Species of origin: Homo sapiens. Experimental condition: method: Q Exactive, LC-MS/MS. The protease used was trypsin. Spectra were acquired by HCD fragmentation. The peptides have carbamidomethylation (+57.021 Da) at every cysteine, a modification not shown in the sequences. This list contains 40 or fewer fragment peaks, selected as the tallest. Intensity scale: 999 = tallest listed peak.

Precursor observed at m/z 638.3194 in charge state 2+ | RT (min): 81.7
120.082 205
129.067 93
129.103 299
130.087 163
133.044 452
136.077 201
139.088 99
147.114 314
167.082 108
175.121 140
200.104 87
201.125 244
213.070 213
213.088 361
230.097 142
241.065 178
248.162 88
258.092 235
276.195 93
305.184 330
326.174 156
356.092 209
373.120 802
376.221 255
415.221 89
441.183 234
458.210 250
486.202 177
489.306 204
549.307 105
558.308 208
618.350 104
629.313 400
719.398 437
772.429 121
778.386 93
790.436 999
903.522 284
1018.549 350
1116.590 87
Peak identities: 147.114 y1, 248.162 y2, 305.184 y3, 376.221 y4, 489.306 y5, 618.350 y6, 719.398 y7, 790.436 y8, 903.522 y9, 1018.549 y10, 558.308 y11 2+, 258.092 b2, 373.120 b3, 486.202 b4, 129.103 y1-H2O, 130.087 y1-NH3, 772.429 y8-H2O, 133.044 a1, 230.097 a2, 458.210 a4, 629.313 parent-H2O 2+, 129.067 AG internal, 213.088 PD internal, 326.174 PDI internal, 415.221 IATQ[Deamidated] internal
Likeliest peptide: CPDIATQ[Deamidated]LAGTK
Estimated confidence: near certain, 99%
Molecular formula: C53H90N14O20S | Bond coverage: 11 of 11 | Protein's organism: Homo sapiens | Residues the ladder does not order: none